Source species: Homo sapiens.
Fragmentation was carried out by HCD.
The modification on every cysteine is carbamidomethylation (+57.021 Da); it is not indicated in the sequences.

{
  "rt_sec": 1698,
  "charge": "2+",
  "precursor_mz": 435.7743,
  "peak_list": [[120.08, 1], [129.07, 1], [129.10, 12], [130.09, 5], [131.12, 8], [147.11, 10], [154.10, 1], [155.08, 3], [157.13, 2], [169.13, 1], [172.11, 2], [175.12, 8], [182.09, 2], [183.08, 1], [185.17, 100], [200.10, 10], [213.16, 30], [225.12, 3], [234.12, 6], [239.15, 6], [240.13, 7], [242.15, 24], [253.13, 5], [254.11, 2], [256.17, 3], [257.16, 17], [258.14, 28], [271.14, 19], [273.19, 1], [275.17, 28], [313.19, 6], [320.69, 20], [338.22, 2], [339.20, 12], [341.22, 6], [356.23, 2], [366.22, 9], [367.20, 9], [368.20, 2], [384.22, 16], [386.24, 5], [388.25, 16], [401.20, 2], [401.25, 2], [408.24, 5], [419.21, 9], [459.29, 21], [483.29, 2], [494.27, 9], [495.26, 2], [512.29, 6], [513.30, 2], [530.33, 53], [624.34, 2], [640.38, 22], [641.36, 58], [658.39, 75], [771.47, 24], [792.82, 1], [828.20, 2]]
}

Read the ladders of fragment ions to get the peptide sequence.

With a charge of 2+, the precursor at m/z 435.7743 amounts to 869.534 Da as a neutral molecule.

In the y series, reading runs from the C-terminus and begins at water plus a proton (19.018):
y1 147.11: +128.09 = K
y2 275.17: +128.06 = Q
y3 388.25: +113.08 = L/I
y4 459.29: +71.04 = A
y5 530.33: +71.04 = A
y6 658.39: +128.06 = Q
y7 771.47: +113.08 = L/I
Delta (MH+ - last y): 99.07 = V

Reading from the N-terminal end, the b series starts at a proton (1.007):
b2 213.16: +212.15 = a gap (could be L/I + V, in either order)
b3 341.22: +128.06 = Q
b5 483.29: +142.07 = tentatively A + A
MH+ - H2O - last b ion: 369.24 = an unread stretch

VLQAAIQK, calculated mass 869.533 Da, is the peptide that was matched. The mass differences alone cannot distinguish L from I.

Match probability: 0.99
What each peak is:
mz,ion
129.10,y1-H2O
130.09,y1-NH3
147.11,y1
172.11,internal-QA-CO
185.17,a2
200.10,internal-QA
213.16,b2
242.15,internal-LQ
256.17,internal-AAI
257.16,y2-H2O
258.14,y2-NH3
271.14,internal-QAA
275.17,y2
313.19,internal-LQA
341.22,b3
384.22,internal-LQAA
386.24,y7++
388.25,y3
459.29,y4
483.29,b5
530.33,y5
641.36,y6-NH3
658.39,y6
771.47,y7